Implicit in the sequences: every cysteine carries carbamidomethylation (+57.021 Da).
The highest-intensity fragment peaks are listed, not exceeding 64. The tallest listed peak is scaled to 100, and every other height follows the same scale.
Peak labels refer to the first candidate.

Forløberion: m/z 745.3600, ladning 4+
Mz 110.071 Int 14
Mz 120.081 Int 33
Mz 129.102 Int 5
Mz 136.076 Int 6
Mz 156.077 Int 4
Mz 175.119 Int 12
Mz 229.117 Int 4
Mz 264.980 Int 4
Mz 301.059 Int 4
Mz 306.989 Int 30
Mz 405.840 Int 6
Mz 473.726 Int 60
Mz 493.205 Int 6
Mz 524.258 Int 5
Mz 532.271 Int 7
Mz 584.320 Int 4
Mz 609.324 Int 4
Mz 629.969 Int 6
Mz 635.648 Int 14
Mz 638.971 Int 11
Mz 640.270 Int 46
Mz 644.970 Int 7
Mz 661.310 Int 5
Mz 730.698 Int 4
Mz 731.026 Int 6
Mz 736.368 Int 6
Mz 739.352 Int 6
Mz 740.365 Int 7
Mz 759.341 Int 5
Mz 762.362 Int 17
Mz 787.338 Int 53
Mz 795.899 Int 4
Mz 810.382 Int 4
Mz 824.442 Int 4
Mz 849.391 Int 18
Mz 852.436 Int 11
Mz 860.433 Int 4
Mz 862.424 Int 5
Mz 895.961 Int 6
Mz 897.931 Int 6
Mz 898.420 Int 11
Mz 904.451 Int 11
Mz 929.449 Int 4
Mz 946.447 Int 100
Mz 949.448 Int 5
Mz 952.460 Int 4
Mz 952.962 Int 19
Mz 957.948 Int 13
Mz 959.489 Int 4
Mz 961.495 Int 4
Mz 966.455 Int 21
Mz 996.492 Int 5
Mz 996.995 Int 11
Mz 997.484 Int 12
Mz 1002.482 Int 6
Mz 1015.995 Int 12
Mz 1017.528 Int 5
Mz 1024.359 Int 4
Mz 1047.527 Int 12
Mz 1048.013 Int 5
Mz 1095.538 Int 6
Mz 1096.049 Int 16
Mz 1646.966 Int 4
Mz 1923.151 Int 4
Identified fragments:
ion	m/z
y1+ +R	175.119
y4+ +EID	532.271
y5+ +E	661.310
y6+ +T	762.362
y7+ +S	849.391
y8+ +P	946.447
y8++	473.726
y13++	739.352
y14++ +L	795.899
y15++ +L	852.436
y16++ +S	895.961
y17++ +N	952.962
y17+++	635.648
y18++ +S	996.492
y20++ +PT	1095.538
y20+++	730.698
int. ID	229.117
imm H	110.071
imm F	120.081
y20+++ isotope	731.026
y18++ isotope	996.995
ID: [+42.0106]-HGEEFFPTSNSLLHGTHVPSTEEIDR (fairly confident, 90%)
Share of listed intensity explained: 48%
Cleavages seen: 13 of 25
Precursor neutral mass: 2977.411 Da

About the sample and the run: This sample is of Homo sapiens origin. Protease for the digest: trypsin. Fragmentation used: HCD.